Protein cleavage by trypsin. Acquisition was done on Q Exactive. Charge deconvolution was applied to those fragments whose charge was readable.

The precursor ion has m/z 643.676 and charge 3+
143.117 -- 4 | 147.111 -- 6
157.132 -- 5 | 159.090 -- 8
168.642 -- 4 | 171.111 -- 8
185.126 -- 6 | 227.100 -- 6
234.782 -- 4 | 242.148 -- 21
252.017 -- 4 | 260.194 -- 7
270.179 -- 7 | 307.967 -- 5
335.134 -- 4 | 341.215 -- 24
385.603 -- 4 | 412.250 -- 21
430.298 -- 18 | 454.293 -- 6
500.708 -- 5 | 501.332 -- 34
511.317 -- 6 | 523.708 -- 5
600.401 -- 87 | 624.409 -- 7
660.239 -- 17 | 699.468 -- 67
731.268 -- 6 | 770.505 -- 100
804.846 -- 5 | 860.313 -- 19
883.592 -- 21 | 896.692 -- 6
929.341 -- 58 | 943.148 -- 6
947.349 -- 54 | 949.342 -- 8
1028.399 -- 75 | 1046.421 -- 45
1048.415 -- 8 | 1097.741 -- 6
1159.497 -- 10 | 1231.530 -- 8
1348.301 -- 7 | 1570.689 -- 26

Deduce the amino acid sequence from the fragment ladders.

Taking the precursor at m/z 643.676 with its charge of 3+, we get a neutral mass of 1928.006 Da.

The y-ion series, read from the C-terminus, with a start of 19.018 (water plus a proton):
y1 147.111: +128.093 = K
y2 260.194: +113.083 = L/I
y4 430.298: +170.104 = possibly A + V, or G + L/I (order not shown)
y5 501.332: +71.034 = A
y6 600.401: +99.069 = V
y7 699.468: +99.067 = V
y8 770.505: +71.037 = A
y9 883.592: +113.087 = L/I
From the last y ion to the whole peptide (MH+): 1045.42 = a gap, not read here

b ions read from the N-terminal end; the starting point is a proton (1.007):
b(n) 660.239: +659.232 = a gap, not read here
b(n) 731.268: +71.029 = A
b(n) 860.313: +129.045 = E
b(n) 947.349: +87.036 = S
b(n) 1046.421: +99.072 = V
b(n) 1159.497: +113.076 = L/I

These singly charged ions give only part of the sequence: <gap 659.232>AESVLAVVA<gap 170.104>LK. I and L are not distinguished.

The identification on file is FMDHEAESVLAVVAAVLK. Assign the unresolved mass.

FMDHE accounts for the 659.232 gap (calc. 659.237).
AV accounts for the 170.104 gap (calc. 170.106).
The peptide's calculated mass is 1928.008 Da.

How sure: firm
Labelled peaks: 143.117: int AV-CO, 147.111: y1, 157.132: int LA-CO, 171.111: int AV, 185.126: int LA, 242.148: int VAA, 260.194: y2, 270.179: int AVV, 341.215: int AVVA, 430.298: y4, 501.332: y5, 523.708: b9 2+, 600.401: y6, 660.239: b5, 699.468: y7, 731.268: b6, 770.505: y8, 860.313: b7, 883.592: y9, 929.341: b8-H2O, 947.349: b8, 1028.399: b9-H2O, 1046.421: b9, 1159.497: b10